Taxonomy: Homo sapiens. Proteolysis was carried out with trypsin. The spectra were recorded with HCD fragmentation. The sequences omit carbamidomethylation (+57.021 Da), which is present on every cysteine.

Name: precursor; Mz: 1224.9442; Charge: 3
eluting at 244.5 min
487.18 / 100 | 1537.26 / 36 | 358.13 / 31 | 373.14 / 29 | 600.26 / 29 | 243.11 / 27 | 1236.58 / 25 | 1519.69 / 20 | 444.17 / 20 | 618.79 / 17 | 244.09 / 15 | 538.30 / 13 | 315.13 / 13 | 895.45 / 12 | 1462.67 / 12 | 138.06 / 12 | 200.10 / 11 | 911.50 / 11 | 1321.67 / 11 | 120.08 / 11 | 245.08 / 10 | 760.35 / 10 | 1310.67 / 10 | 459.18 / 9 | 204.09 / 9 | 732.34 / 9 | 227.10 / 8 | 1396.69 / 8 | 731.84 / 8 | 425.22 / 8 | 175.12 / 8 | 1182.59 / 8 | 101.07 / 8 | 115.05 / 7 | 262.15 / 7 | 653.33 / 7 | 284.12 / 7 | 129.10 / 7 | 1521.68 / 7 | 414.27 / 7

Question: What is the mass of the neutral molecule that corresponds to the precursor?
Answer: 3671.811 Da, which is the difference m/z − 1.00728 multiplied by 3.

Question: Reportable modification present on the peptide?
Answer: Yes, report carbamylation on the N-terminus.

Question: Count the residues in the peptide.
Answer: Number of residues: 33.

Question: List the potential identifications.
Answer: {"(+43.01)-AQDEIPALSVSRPQTGLSFLGPEPEDLEDLYSR": "99%"}

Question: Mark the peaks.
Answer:
  101.07 imm Q
  115.05 b1
  120.08 imm F
  175.12 y1
  227.10 int PE
  243.11 b2
  244.09 int QD
  245.08 int DE
  262.15 y2
  284.12 int GPE
  358.13 b3
  373.14 int QDE
  425.22 y3
  459.18 a4
  487.18 b4
  538.30 y4
  600.26 b5
  618.79 y10 2+
  653.33 y5
  731.84 y12 2+
  732.34 y12 2+ 13C
  760.35 y13 2+
  895.45 y7
  1236.58 y10
  1310.67 b12
  1396.69 y25 2+
  1462.67 y12
  1519.69 y13

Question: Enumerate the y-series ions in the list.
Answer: y1, y2, y3, y4, y5, y7, y10, y12, y13 and y25.

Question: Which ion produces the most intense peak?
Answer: m/z: 487.18 | Ion: b4 | Description: the first 4 residues (AQDE), charge 1+